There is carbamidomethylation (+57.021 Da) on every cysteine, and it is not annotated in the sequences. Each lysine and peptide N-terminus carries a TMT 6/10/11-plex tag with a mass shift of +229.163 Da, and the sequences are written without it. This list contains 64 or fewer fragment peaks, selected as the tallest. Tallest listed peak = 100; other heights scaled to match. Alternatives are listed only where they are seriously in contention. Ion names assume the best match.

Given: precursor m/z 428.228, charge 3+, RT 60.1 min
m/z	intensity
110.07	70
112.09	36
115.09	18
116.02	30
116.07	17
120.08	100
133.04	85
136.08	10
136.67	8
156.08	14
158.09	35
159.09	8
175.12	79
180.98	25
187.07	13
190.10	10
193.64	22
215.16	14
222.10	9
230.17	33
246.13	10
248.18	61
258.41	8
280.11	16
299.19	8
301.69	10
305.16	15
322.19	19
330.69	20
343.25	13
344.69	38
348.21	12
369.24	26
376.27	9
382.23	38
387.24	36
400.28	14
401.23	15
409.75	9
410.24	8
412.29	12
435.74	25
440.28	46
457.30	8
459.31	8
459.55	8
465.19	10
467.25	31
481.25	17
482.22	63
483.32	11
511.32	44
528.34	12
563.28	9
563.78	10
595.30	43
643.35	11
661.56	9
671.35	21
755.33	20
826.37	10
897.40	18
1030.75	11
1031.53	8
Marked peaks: 112.09 (R-NH3 immonium), 120.08 (F immonium), 133.04 (C(cam) immonium), 158.09 (y1-NH3+), 175.12 (y1+), 193.64 (b1++), 230.17 (tag ion), 305.16 (y2-NH3+), 322.19 (y2+), 344.69 (b4++), 401.23 (b5++), 440.28 (b2-NH3+), 465.19 (y3-NH3+), 481.25 (b6++), 482.22 (y3+), 511.32 (b3-NH3+), 528.34 (b3+), 595.30 (y4+), 671.35 (b4-NH3+), 755.33 (y5+), 826.37 (y6+), 897.40 (y7+)
Match: RAACLCFR, almost certain
Molecular formula: C51[13C]4H92N17[15N]O13S2 | Calculated monoisotopic mass: 1281.6637 Da | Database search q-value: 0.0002 | Residues whose order the peaks leave open: none

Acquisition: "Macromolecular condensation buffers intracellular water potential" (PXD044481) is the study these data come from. Source organism: Mus musculus. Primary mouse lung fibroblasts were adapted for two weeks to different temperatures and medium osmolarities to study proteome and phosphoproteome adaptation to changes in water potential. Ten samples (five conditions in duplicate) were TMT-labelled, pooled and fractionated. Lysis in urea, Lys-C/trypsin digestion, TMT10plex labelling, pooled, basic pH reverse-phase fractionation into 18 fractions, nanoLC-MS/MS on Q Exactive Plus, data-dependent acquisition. Sample details: material: primary lung fibroblasts; tmt channels: control, hypoosmotic, hyperosmotic, low temperature, high temperature (duplicates) mixed in one run. Cleaved with trypsin. The experiment used HCD for fragmentation.